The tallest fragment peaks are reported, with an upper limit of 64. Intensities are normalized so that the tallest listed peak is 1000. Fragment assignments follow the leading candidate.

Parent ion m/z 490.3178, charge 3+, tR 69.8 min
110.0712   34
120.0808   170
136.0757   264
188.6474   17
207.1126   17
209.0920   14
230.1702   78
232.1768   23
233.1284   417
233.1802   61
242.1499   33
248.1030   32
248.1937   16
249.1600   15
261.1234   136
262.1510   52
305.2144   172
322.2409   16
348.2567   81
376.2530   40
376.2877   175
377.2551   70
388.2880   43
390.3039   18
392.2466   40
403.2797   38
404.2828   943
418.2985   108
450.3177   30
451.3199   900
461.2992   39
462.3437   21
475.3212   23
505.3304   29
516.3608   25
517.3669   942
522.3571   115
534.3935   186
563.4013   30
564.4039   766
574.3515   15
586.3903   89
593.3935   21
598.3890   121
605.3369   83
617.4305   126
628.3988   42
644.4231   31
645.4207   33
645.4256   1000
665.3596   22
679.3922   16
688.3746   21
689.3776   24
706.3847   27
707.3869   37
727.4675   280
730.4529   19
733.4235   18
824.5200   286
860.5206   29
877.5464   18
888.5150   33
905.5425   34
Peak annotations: 451.3199: y(1)+, 564.4039: y(2)+, 727.4675: y(3)+, 824.5200: y(4)+, 404.2828: b(1)+, 517.3669: b(2)+, 645.4256: b(3)+, 905.5425: b(5)+, 628.3988: b(3)-NH3+, 888.5150: b(5)-NH3+, 376.2877: a(1)+, 617.4305: a(3)+, 877.5464: a(5)+, 233.1284: PY-CO internal, 242.1499: LQ internal, 261.1234: PY internal, 136.0757: Y immonium, 305.2144: tag ion
Match: [+304.2071]-VLQPYLK[+304.2071]
How sure: 99%
Modified residues: a TMTpro tag on the N-terminus and a TMTpro tag on K7; Chemical formula: C58[13C]14H119N11[15N]4O16; Calculated mass: 1467.9310 Da; Precursor mass error: +0.4 ppm; Matched intensity: 76%; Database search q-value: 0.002; Protein match: Phytanoyl-CoA hydroxylase-interacting protein (Phyhip, Q568Z9); Protein positions: 159-165; Protein's organism: Rattus norvegicus; Observed mass: 1467.932 Da

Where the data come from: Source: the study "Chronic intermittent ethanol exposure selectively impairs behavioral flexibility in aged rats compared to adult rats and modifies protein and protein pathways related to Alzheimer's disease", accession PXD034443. This sample is of Rattus norvegicus origin. Sample details: material: hippocampus; time: aged (70 weeks old at start); tmt mix: ethanol gavage and water gavage rats; fraction: 21. The proteins had been digested by trypsin. MS/MS acquired on Q Exactive HF.